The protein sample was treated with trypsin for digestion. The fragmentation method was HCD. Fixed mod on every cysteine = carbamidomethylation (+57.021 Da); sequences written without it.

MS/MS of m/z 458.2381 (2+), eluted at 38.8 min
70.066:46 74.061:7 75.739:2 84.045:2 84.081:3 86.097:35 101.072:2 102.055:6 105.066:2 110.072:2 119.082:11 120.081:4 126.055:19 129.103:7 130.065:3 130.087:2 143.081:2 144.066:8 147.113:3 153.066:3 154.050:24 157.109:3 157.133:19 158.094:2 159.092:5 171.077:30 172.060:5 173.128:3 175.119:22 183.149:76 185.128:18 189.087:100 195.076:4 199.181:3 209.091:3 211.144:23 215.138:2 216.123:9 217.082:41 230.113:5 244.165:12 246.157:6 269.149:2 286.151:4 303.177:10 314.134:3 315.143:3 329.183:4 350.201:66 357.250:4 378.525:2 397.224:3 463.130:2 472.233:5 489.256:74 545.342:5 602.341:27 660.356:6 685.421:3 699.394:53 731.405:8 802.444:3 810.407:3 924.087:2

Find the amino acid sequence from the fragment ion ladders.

The uncharged mass of the precursor at m/z 458.2381 (2+) is 914.462 Da.

y series, C-terminal residue first, counted from water plus a proton (19.018):
y1 175.119: +156.101 = R
y2 303.177: +128.058 = Q
y3 489.256: +186.079 = W
y4 602.341: +113.085 = L/I
y5 699.394: +97.053 = P
From the last y ion to the whole peptide (MH+): 216.07 = a gap that could be D + T, or E + S

b ions in order from the N-terminus, measured from a proton (1.007):
b2 217.082: +216.075 = a gap that could be D + T, or E + S
b3 314.134: +97.052 = P

Combined: {216.075}PLWQR. These steps give only the mass of each gap. Read L as L or I.

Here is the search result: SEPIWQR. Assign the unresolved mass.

SE weighs 216.075, for the gap of 216.075.
Peptide mass: 914.461 Da (calculated).

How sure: very high
Matched peaks:
mz,ion
175.119,y1 +R
303.177,y2 +Q
489.256,y3 +W
602.341,y4 +I
699.394,y5 +P
350.201,y5^2
217.082,b2 +SE
314.134,b3 +P
157.109,y1-18
158.094,y1-17
286.151,y2-17
472.233,y3-17
189.087,a2
183.149,internal PI-28
211.144,internal PI
315.143,internal WQ
397.224,internal PIW
70.066,Imm-P
84.045,Imm-E-18
86.097,Imm-L/I
101.072,Imm-Q
102.055,Imm-E
159.092,Imm-W